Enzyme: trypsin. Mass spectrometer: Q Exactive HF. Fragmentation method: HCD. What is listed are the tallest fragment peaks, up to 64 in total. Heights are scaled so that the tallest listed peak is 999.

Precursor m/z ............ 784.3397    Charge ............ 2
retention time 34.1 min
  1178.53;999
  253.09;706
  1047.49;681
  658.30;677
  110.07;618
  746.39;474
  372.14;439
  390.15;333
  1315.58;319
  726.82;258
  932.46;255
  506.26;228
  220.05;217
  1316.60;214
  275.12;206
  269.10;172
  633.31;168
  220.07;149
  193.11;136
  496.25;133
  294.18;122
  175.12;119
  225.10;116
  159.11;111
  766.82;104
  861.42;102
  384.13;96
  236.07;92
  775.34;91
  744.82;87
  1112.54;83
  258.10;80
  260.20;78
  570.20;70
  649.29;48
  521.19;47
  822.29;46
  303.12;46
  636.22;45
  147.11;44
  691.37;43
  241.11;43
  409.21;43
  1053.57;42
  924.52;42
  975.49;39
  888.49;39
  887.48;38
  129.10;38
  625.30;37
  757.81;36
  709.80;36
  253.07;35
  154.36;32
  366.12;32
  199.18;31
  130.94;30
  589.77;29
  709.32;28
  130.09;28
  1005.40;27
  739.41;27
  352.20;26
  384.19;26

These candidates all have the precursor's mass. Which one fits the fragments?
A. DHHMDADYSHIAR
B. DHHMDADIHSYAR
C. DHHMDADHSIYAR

Pick B, DHHMDADIHSYAR. Totals of matched b and y ions: 15 for A, 18 for B and 16 for C.

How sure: confident, 99%
Interpreted peaks: {"175.12": "y1 +R", "409.21": "y3 +YA", "496.25": "y4 +S", "633.31": "y5 +H", "746.39": "y6 +I", "861.42": "y7 +D", "932.46": "y8 +A", "1047.49": "y9 +D", "1178.53": "y10 +M", "589.77": "y10++", "1315.58": "y11 +H", "658.30": "y11++", "726.82": "y12++ +H", "253.09": "b2 +DH", "390.15": "b3 +H", "521.19": "b4 +M", "636.22": "b5 +D", "822.29": "b7 +AD", "649.29": "y11-H2O++", "372.14": "b3-H2O", "225.10": "a2", "775.34": "parent-H2O++", "241.11": "HM-CO internal", "269.10": "HM internal", "275.12": "HH internal", "384.13": "HMD internal", "110.07": "imm(H)"}